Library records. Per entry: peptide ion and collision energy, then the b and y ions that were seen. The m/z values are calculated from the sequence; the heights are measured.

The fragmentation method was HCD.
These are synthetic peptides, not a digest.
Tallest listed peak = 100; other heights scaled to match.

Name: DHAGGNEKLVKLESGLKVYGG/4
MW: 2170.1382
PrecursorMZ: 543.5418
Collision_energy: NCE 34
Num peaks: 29
133.061 24 y2
253.093 100 b2
296.124 28 y3
324.130 30 b3
384.220 9 y11+++
395.193 5 y4
438.173 8 b5
461.723 14 b9++
464.581 10 b13+++
511.257 14 b10++
523.287 15 y5
552.216 15 b6
575.304 11 b11++
575.827 11 y11++
616.679 14 y18+++
625.361 11 y12++
626.014 10 b18+++
640.358 29 y19+++
681.259 16 b7
681.903 16 y13++
693.393 19 y7
696.367 7 b13++
699.376 11 b20+++
745.951 7 y14++
780.425 16 y8
809.354 8 b8
824.936 16 b16++
909.468 11 y9
1022.552 8 y10

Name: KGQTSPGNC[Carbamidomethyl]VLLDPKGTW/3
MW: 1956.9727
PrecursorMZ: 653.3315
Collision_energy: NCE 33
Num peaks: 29
186.124 2 b2
205.097 30 y1
294.661 2 y5++
306.145 2 y2
314.182 4 b3
328.672 1 b7++
385.693 12 b8++
415.230 5 b4
465.709 39 b9++
491.261 9 y4
502.262 21 b5
515.243 2 b10++
571.785 1 b11++
588.314 100 y5
599.315 1 b6
656.336 12 b7
703.341 17 y6
734.367 1 b14++
770.379 19 b8
772.382 3 y14++
798.414 2 b15++
816.425 16 y7
877.449 1 b17++
929.509 18 y8
930.410 17 b9
1028.578 3 y9
1029.478 12 b10
1142.562 3 b11
1370.673 1 b13

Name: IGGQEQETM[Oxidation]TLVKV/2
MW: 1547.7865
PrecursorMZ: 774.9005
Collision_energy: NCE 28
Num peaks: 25
118.086 1 y1
171.113 16 b2
228.134 6 b3
246.181 100 y2
345.250 23 y3
356.193 20 b4
458.334 10 y4
485.235 12 b5
559.381 14 y5
613.294 7 b6
661.337 3 y11++
689.848 3 y12++
706.417 9 y6
742.337 8 b7
807.464 30 y7
843.384 3 b8
936.507 27 y8
990.420 3 b9
1064.566 31 y9
1091.467 8 b10
1193.608 29 y10
1204.551 6 b11
1303.620 7 b12
1378.688 3 y12
1435.710 9 y13

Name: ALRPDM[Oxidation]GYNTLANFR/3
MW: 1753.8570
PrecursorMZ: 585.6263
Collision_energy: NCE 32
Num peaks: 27
175.119 10 y1
185.128 8 b2
277.158 1 b5++
310.679 2 y5++
322.187 8 y2
341.230 23 b3
350.676 7 b6++
379.187 13 b7++
436.230 21 y3
460.718 8 b8++
507.267 100 y4
517.740 6 b9++
528.267 1 y9++
553.309 18 b5
568.264 16 b10++
620.352 48 y5
624.806 1 b11++
700.345 12 b6
721.399 34 y6
757.366 44 b7
785.875 4 y13++
835.442 42 y7
920.429 19 b8
998.505 2 y8
1034.472 9 b9
1055.527 2 y9
1135.520 4 b10

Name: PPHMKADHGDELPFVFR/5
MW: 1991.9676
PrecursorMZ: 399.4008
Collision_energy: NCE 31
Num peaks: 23
161.597 1 y2++
175.119 38 y1
195.113 5 b2
296.157 1 b5++
322.187 83 y2
332.172 3 b3
333.192 4 y5++
362.831 23 b10+++
389.189 2 b7++
405.845 26 b11+++
421.256 78 y3
443.540 3 b12+++
457.719 7 b8++
463.212 3 b4
486.229 7 b9++
543.743 35 b10++
568.324 22 y4
591.307 1 b5
608.264 100 b11++
664.806 29 b12++
666.323 2 y11++
777.371 2 b7
914.430 1 b8

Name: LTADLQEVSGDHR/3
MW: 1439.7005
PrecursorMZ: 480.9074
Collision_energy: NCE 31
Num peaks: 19
175.119 35 y1
215.139 46 b2
286.133 13 y5++
312.178 87 y2
335.667 5 y6++
401.203 19 b4
464.218 13 y8++
484.226 24 y4
514.287 9 b5
520.760 12 y9++
571.258 100 y5
578.273 16 y10++
613.792 32 y11++
664.315 25 y12++
670.327 52 y6
771.388 7 b7
799.369 53 y7
927.428 18 y8
1155.539 7 y10

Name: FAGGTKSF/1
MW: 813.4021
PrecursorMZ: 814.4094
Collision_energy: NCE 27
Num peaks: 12
219.113 11 b2
253.118 1 y2
276.134 3 b3
333.156 7 b4
381.213 63 y3
434.203 48 b5
482.261 16 y4
539.282 15 y5
562.298 64 b6
596.304 67 y6
649.330 100 b7
667.341 27 y7

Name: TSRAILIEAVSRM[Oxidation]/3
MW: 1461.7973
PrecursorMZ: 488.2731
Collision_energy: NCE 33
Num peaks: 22
166.053 13 y1
205.097 3 y3++
254.631 6 y4++
265.158 3 b5++
290.150 2 y5++
321.700 5 b6++
322.154 5 y2
345.188 14 b3
378.242 2 b7++
409.186 50 y3
416.225 5 b4
442.764 3 b8++
508.255 36 y4
529.309 28 b5
579.292 46 y5
642.393 100 b6
649.383 2 b12++
708.334 39 y6
755.477 31 b7
821.419 5 y7
884.520 15 b8
955.557 7 b9

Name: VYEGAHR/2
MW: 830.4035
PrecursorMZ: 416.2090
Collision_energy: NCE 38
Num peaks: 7
175.119 68 y1
263.139 8 b2
312.178 7 y2
383.215 3 y3
440.236 81 y4
569.279 100 y5
732.342 44 y6

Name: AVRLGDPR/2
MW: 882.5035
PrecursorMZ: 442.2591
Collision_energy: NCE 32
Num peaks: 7
171.113 1 b2
175.119 12 y1
272.172 100 y2
327.214 3 b3
440.298 1 b4
497.319 1 b5
612.346 87 b6